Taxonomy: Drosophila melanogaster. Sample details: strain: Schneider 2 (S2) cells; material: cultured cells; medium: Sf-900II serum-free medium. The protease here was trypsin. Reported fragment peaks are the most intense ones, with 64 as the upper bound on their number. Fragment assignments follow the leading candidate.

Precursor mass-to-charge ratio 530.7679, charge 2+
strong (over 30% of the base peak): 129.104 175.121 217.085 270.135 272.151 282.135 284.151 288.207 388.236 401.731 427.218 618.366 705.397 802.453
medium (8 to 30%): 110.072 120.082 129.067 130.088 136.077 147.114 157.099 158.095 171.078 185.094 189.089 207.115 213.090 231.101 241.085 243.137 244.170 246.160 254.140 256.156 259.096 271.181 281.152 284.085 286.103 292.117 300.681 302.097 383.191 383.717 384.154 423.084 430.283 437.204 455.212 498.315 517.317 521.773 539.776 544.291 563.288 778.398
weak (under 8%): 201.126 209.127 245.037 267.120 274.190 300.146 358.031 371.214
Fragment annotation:
| m/z | ion |
|---|---|
| 175.121 | y1 +R |
| 246.160 | y2 +A |
| 430.283 | y4 +AL |
| 517.317 | y5 +S |
| 618.366 | y6 +T |
| 705.397 | y7 +S |
| 802.453 | y8 +P |
| 401.731 | y8(2+) |
| 259.096 | b2 +EE |
| 158.095 | y1-NH3 |
| 300.681 | y6-H2O(2+) |
| 241.085 | b2-H2O |
| 231.101 | a2 |
| 521.773 | precursor-H2O(2+) |
Ranked matches: {"EEPSTSALAR": "high"}
Chemical formula: C43H73N13O18; Share of listed intensity explained: 25%; Backbone bonds with an ion: 7 of 9; Protein match: Chloride channel protein (ClC-b, Q7JZ25); Position in protein: 43-52; Organism: Drosophila melanogaster; Neutral mass: 1059.521 Da